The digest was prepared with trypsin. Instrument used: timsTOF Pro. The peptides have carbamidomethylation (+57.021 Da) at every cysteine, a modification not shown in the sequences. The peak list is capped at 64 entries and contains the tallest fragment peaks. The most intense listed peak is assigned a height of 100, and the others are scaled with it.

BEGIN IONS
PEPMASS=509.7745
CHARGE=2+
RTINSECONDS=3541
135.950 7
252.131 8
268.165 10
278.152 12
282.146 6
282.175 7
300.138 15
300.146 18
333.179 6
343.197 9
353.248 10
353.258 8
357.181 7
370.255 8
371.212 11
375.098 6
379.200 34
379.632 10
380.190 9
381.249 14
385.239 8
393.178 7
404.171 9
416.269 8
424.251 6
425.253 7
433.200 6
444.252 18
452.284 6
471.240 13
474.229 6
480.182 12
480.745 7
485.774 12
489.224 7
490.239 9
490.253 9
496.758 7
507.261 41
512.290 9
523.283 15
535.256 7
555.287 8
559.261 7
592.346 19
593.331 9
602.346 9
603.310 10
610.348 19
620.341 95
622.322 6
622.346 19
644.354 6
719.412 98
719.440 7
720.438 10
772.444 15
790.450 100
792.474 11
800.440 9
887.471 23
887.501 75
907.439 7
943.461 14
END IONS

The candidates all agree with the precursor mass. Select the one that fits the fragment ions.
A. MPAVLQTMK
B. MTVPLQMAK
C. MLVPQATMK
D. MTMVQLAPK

MPAVLQTMK (A). Tally of matched b and y ions: 10 for A, 2 for B, 4 for C and 2 for D.

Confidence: confident
Ion assignments: {"278.152": "y2", "379.200": "y3", "507.261": "y4", "620.341": "y5", "719.412": "y6", "790.450": "y7", "887.501": "y8", "444.252": "y8²⁺", "300.138": "b3", "512.290": "b5", "490.239": "y4-NH3", "603.310": "y5-NH3", "772.444": "y7-H2O", "622.346": "b6-H2O", "268.165": "internal-PAV", "343.197": "internal-LQT", "381.249": "internal-PAVL"}